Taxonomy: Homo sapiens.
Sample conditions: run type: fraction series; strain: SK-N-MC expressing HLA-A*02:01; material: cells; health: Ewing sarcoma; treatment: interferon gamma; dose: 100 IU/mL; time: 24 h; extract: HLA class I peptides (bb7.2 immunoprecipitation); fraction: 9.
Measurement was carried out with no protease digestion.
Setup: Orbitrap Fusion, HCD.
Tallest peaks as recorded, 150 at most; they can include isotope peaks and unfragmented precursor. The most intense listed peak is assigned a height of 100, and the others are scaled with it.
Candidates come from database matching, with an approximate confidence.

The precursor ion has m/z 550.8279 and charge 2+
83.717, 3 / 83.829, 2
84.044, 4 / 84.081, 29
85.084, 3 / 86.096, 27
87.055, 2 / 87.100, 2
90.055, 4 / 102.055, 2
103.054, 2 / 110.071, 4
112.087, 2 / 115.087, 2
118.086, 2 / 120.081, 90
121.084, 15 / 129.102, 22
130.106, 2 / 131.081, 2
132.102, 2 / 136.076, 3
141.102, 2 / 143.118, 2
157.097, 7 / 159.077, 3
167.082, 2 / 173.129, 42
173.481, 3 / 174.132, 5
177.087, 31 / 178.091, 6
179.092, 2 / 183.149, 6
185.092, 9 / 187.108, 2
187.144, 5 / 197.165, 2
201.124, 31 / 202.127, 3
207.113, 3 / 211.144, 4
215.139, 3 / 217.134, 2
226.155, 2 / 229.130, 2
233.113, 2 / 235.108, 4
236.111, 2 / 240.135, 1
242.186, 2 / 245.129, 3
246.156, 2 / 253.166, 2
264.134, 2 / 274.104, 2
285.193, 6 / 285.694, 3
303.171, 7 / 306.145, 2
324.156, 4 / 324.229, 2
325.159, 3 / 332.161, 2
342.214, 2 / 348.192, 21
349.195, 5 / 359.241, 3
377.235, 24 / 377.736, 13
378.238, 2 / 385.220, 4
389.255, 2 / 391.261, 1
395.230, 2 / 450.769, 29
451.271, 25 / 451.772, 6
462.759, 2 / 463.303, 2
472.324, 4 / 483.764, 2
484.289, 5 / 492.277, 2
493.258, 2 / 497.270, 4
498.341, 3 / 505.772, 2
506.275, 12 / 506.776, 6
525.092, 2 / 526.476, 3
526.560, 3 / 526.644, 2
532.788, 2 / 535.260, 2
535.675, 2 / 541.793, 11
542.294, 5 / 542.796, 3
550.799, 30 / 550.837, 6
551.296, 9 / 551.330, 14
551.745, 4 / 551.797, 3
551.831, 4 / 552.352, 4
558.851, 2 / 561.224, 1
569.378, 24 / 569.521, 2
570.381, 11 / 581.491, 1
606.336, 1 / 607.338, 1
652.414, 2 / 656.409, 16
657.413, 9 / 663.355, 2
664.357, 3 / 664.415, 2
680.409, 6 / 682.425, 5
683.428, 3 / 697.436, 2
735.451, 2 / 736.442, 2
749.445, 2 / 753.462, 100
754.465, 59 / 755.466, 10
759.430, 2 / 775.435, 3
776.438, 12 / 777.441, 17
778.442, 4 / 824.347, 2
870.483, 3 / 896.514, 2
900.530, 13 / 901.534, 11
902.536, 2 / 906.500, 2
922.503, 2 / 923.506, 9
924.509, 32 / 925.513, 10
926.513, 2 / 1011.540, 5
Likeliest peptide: SLFPSPILRA (0.99)
Elemental formula: C52H85N13O13
Precursor error: +2.1 ppm
Share of listed intensity explained: 58%
Bond coverage: 8 of 9
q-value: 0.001
Precursor neutral mass: 1099.641 Da
Residues whose order the peaks leave open: S1-L2
Fragment ions:
m/z 753.462: y7
m/z 120.081: F immonium
m/z 754.465: y7 13C
m/z 173.129: a2
m/z 201.124: b2
m/z 450.769: y8++
m/z 86.096: L/I immonium
m/z 451.271: y8++ 13C
m/z 377.235: y7++
m/z 569.378: y5
m/z 348.192: b3
m/z 656.409: y6
m/z 121.084: F immonium 13C
m/z 377.736: y7++ 13C
m/z 900.530: y8
m/z 901.534: y8 13C
m/z 570.381: y5 13C
m/z 755.466: y7 13C2
m/z 185.092: int. PS
m/z 657.413: y6 13C
m/z 157.097: int. PS-CO
m/z 285.193: y5++
m/z 183.149: int. PI-CO
m/z 451.772: y8++ 13C2
m/z 349.195: b3 13C
m/z 174.132: a2 13C
m/z 90.055: y1
m/z 211.144: int. PI
m/z 472.324: y4
m/z 285.694: y5++ 13C
m/z 359.241: y3
m/z 202.127: b2 13C
m/z 245.129: int. FP
m/z 217.134: int. FP-CO
m/z 246.156: y2
m/z 736.442: y7-NH3
m/z 87.100: L/I immonium 13C
m/z 902.536: y8 13C2
m/z 167.082: int. PS-H2O
m/z 378.238: y7++ 13C2
m/z 395.230: int. PSPI
m/z 664.415: int. PSPILR
m/z 332.161: int. FPS
m/z 735.451: y7-H2O
m/z 324.229: int. PIL
m/z 342.214: y3-NH3
m/z 229.130: y2-NH3
m/z 112.087: R-NH3 immonium
Likely interfering peptide: KLFSEGLFSA (2+, m/z 549.80): y2 177.087, b2 242.186, y3 324.156, b3 389.255, b7 775.435, b8 922.503